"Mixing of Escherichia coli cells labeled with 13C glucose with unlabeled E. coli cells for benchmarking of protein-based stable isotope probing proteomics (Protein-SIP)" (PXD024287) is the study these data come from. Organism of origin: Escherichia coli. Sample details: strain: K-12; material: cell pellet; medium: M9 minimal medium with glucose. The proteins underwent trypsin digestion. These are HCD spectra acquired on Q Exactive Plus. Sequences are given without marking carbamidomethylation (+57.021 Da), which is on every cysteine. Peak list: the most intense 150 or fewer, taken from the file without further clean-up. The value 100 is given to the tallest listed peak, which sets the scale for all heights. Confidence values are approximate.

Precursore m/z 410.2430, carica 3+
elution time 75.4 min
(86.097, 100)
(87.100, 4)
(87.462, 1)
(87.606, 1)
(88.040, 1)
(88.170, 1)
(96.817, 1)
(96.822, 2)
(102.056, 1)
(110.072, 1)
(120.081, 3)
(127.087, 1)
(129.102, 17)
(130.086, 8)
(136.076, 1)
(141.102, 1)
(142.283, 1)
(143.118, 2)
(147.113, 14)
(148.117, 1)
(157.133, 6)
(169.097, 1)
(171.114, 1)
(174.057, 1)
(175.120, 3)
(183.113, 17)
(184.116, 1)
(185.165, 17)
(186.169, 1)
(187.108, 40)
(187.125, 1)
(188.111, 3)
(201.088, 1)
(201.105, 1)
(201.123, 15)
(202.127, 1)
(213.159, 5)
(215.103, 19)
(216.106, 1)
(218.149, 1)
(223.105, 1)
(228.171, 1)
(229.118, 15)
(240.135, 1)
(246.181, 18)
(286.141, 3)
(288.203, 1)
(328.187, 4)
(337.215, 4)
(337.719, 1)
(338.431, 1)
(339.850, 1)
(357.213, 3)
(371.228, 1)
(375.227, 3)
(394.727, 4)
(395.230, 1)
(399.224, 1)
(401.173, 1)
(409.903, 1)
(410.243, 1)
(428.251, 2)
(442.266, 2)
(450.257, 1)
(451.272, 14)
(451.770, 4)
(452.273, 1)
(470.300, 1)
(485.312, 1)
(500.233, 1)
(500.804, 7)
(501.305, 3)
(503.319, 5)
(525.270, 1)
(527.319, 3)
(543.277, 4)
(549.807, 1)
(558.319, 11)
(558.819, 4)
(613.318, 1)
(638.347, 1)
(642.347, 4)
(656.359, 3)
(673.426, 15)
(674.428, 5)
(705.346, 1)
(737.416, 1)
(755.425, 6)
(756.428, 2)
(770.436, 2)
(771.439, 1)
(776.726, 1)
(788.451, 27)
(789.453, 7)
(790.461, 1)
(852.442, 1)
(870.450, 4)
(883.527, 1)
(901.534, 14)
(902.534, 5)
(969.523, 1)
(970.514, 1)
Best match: LDVLDGLKEVK - firm
Elemental formula: C55H97N13O18
Error: -0.2 ppm
Matched intensity: 85%
Cleavages seen: 10 of 10
Species: Escherichia coli
Residues whose order the peaks leave open: none
Assigned peaks: imm. L/I at 86.10 | imm. L/I iso1 at 87.10 | imm. D at 88.04 | imm. E at 102.06 | y1-H2O+ at 129.10 | y1-NH3+ at 130.09 | GL-CO internal at 143.12 | y1+ at 147.11 | y1+ iso1 at 148.12 | GL internal at 171.11 | VL-CO internal at 185.17 | VL-CO internal iso1 at 186.17 | DV-CO internal at 187.11 | DV-CO internal iso1 at 188.11 | a2+ at 201.12 | a2+ iso1 at 202.13 | VL internal at 213.16 | DV internal at 215.10 | DV internal iso1 at 216.11 | y2-H2O+ at 228.17 | b2+ at 229.12 | y2+ at 246.18 | LDG internal at 286.14 | b3+ at 328.19 | y6++ at 337.22 | y6++ iso1 at 337.72 | y3-H2O+ at 357.21 | LKE internal at 371.23 | y3+ at 375.23 | y7++ at 394.73 | y7++ iso1 at 395.23 | LDGL internal at 399.22 | precursor+++ at 410.24 | GLKE internal at 428.25 | y8-H2O++ at 442.27 | y8++ at 451.27 | y8++ iso1 at 451.77 | y8++ iso2 at 452.27 | LKEV internal at 470.30 | y4-H2O+ at 485.31 | y9++ at 500.80 | y9++ iso1 at 501.31 | y4+ at 503.32 | y10-NH3++ at 549.81 | y10++ at 558.32 | y10++ iso1 at 558.82 | b6+ at 613.32 | y6+ at 673.43 | y6+ iso1 at 674.43 | y7-H2O+ at 770.44 | y7-H2O+ iso1 at 771.44 | y7+ at 788.45 | y7+ iso1 at 789.45 | y7+ iso2 at 790.46 | y8-H2O+ at 883.53 | y8+ at 901.53 | y8+ iso1 at 902.53